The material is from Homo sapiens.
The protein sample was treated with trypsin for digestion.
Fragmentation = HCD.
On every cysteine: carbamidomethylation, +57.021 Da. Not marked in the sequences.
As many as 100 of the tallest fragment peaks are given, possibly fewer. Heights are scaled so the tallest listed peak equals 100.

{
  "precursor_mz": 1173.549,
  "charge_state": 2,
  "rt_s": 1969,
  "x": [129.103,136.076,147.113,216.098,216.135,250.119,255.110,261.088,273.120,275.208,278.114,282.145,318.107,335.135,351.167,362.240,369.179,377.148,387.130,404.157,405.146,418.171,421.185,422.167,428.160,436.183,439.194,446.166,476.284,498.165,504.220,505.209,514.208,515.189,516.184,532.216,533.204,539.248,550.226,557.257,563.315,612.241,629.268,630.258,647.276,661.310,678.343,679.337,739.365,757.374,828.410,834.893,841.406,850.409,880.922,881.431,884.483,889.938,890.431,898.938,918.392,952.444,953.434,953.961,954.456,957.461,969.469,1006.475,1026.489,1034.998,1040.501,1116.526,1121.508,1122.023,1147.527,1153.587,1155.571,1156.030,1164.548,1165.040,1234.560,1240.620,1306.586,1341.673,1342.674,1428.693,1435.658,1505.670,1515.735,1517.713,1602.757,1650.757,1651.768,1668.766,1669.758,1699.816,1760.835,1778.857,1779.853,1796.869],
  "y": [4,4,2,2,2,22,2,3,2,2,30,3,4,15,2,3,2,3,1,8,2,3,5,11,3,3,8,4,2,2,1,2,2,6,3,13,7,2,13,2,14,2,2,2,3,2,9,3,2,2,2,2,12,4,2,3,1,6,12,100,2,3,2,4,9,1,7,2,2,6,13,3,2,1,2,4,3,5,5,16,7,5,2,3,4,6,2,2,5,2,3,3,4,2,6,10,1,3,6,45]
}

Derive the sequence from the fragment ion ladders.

Since the precursor at m/z 1173.549 has charge 2+, its neutral mass is 2345.083 Da.

Beginning at water plus a proton (19.018), read the y ions from the C-terminus:
y1 147.113: +128.095 = K
y2 275.208: +128.095 = K
y3 362.240: +87.032 = S
y4 476.284: +114.044 = N
y5 563.315: +87.031 = S
y6 678.343: +115.028 = D
y7 841.406: +163.063 = Y
y8 969.469: +128.063 = Q
y9 1040.501: +71.032 = A
y10 1153.587: +113.086 = L/I
y11 1240.620: +87.033 = S
y12 1341.673: +101.053 = T
y13 1428.693: +87.020 = S
y14 1515.735: +87.042 = S
y15 1602.757: +87.022 = S
y16 1699.816: +97.059 = P
y17 1796.869: +97.053 = P
Remaining mass between the last y ion and MH+: 549.22 = residues left unassigned

Take a proton (1.007) as the start and read the b series from the N-terminus:
b2 278.114: +277.107 = a gap, perhaps N + Y
b3 335.135: +57.021 = G
b4 422.167: +87.032 = S
b5 550.226: +128.059 = Q
b6 647.276: +97.050 = P
b? 918.392: +271.116 = a gap, perhaps D + R
b? 1306.586: +388.194 = residues left unassigned
b? 1505.670: +199.084 = a gap, perhaps A + Q

What the steps support is <gap 277.107>GSQPPSSSTSLAQYDSNSKK; they leave the rest open. Read L as L or I.

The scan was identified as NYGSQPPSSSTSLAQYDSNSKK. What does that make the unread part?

277.107 Da is NY, whose residues add up to 277.106.
The whole peptide comes to 2345.077 Da, against 2345.083 measured.

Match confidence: 0.99
Ions assigned:
m/z 147.113: y1 +K
m/z 275.208: y2 +K
m/z 362.240: y3 +S
m/z 476.284: y4 +N
m/z 563.315: y5 +S
m/z 678.343: y6 +D
m/z 841.406: y7 +Y
m/z 969.469: y8 +Q
m/z 1040.501: y9 +A
m/z 1153.587: y10 +L
m/z 1240.620: y11 +S
m/z 1341.673: y12 +T
m/z 1428.693: y13 +S
m/z 1515.735: y14 +S
m/z 1602.757: y15 +S
m/z 1699.816: y16 +P
m/z 850.409: y16(2+)
m/z 1796.869: y17 +P
m/z 898.938: y17(2+)
m/z 1006.475: y19(2+) +SQ
m/z 1034.998: y20(2+) +G
m/z 1116.526: y21(2+) +Y
m/z 278.114: b2 +NY
m/z 335.135: b3 +G
m/z 422.167: b4 +S
m/z 550.226: b5 +Q
m/z 647.276: b6 +P
m/z 918.392: b9 +PSS
m/z 1306.586: b13
m/z 1505.670: b15 +AQ
m/z 1668.766: b16 +Y
m/z 129.103: y1-18
m/z 661.310: y6-17
m/z 952.444: y8-17
m/z 1778.857: y17-18
m/z 1779.853: y17-17
m/z 889.938: y17-18(2+)
m/z 890.431: y17-17(2+)
m/z 953.961: y18-18(2+)
m/z 954.456: y18-17(2+)
m/z 1026.489: y20-17(2+)
m/z 261.088: b2-17
m/z 318.107: b3-17
m/z 404.157: b4-18
m/z 405.146: b4-17
m/z 532.216: b5-18
m/z 533.204: b5-17
m/z 629.268: b6-18
m/z 630.258: b6-17
m/z 1650.757: b16-18
m/z 250.119: a2
m/z 1164.548: parent-18(2+)
m/z 1165.040: parent-17(2+)
m/z 216.098: SQ internal
m/z 216.135: SK internal
m/z 255.110: GSQ-18 internal
m/z 273.120: GSQ internal
m/z 282.145: PPS internal
m/z 369.179: PPSS internal
m/z 436.183: YGSQ internal
m/z 557.257: PPSSST internal
m/z 136.076: immonium Y
m/z 1342.674: y12 iso1
m/z 1651.768: b16-18 iso1